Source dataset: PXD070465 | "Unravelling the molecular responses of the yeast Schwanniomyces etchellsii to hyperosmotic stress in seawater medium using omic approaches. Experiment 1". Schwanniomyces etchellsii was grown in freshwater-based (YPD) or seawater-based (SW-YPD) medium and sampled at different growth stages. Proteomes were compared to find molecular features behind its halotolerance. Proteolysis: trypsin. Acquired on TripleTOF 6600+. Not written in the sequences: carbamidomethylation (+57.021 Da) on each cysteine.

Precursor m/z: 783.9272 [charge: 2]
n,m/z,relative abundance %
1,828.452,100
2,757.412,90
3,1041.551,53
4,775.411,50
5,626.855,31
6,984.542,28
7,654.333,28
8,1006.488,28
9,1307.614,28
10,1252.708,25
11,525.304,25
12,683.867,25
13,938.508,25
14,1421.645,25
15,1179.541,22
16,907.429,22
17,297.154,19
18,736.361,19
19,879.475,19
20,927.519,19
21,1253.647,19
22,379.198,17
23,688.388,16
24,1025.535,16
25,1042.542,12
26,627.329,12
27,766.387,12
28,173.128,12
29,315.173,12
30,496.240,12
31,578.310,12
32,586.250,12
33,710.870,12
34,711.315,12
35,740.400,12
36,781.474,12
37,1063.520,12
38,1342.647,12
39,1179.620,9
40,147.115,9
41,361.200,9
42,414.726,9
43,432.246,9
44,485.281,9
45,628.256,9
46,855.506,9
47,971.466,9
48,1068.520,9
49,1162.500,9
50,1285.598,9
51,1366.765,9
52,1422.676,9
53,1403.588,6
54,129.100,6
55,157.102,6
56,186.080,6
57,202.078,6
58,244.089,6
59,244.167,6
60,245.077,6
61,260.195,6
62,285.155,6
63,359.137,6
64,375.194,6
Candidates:
1. SLLNNSHLYHQIK [90%]
Modified residues: none
Precursor mass error: +5.4 ppm
Explained intensity: 28%
Bonds covered: 10 of 12
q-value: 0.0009
Order not fixed by the main ion series: H10-Q11
Matched peaks: 147.12 is y1 +K | 260.20 is y2 +I | 525.30 is y4 +HQ | 688.39 is y5 +Y | 938.51 is y7 +HL | 1025.54 is y8 +S | 1253.65 is y10 +NN | 627.33 is y10^2 | 683.87 is y11^2 +L | 740.40 is y12^2 +L | 766.39 is b7 | 879.48 is b8 +L | 1042.54 is b9 +Y | 654.33 is b11^2 +HQ | 710.87 is b12^2 +I | 173.13 is a2 | 775.41 is parent-NH3^2